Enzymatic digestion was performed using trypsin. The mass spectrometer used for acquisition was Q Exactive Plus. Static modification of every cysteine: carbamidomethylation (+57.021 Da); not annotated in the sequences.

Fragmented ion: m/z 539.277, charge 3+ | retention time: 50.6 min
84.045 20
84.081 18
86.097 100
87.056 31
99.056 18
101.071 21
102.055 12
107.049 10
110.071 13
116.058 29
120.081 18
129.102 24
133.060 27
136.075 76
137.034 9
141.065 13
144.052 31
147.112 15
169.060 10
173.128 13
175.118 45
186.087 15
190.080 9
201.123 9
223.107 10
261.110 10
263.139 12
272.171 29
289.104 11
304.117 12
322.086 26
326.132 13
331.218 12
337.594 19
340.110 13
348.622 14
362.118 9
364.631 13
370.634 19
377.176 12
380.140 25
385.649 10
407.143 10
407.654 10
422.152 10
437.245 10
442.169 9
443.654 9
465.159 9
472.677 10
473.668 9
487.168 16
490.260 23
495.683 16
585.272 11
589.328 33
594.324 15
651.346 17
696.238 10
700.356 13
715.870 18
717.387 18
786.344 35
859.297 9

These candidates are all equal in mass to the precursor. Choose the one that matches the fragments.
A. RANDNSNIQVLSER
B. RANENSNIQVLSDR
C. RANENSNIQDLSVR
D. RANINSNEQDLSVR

The answer is RANENSNIQVLSDR, option B.

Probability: 0.99
Interpreted peaks: immonium L/I at 86.097; y1 at 175.118; b7 at 786.344; y5 at 589.328; immonium N at 87.056; y4 at 490.260; immonium Q at 101.071; immonium E-H2O at 84.045; y6 at 717.387; y6-NH3 at 700.356; y3 at 377.176; immonium E at 102.055; b5 at 585.272